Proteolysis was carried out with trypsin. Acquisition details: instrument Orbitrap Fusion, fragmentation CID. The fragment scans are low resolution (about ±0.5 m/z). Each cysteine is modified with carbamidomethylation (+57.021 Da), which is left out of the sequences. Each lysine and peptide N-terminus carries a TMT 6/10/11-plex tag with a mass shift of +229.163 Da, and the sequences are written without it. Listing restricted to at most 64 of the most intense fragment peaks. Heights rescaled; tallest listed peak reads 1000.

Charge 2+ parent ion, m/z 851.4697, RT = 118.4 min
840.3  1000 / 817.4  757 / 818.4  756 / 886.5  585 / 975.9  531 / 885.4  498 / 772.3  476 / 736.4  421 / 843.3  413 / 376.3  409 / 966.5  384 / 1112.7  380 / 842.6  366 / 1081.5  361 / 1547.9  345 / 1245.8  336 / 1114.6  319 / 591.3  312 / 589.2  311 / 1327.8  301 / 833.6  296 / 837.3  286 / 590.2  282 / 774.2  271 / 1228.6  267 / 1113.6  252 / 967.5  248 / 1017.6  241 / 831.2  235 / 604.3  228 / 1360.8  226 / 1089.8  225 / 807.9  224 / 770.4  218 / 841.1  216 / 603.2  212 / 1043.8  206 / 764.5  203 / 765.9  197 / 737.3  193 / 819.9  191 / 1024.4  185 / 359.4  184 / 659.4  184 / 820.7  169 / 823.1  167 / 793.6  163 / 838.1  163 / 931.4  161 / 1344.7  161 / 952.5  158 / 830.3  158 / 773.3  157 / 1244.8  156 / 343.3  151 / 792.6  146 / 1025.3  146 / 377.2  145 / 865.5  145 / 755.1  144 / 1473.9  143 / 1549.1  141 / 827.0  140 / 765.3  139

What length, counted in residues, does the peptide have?
10 residues long.

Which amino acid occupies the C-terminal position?
K, lysine.

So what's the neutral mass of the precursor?
1700.925 Da; that is (m/z − 1.00728) times 2.

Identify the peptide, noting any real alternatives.
1) EVMFETFNVK (99%)

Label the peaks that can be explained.
m/z 376.3: y1
m/z 736.4: y4
m/z 966.5: y6
m/z 589.2: b3
m/z 865.5: b5
m/z 842.6: parent-H2O^2
m/z 377.2: y1 13C
m/z 737.3: y4 13C
m/z 967.5: y6 13C

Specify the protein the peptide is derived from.
Actin-related protein 3 (PAPYR_697, A0ABQ8UU89), residues 125 to 134.

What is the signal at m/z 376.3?
Identity of m/z 376.3: y1 - the last residue (K), charge 1+.

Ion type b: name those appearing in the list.
b3 and b5.

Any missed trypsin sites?
No, none.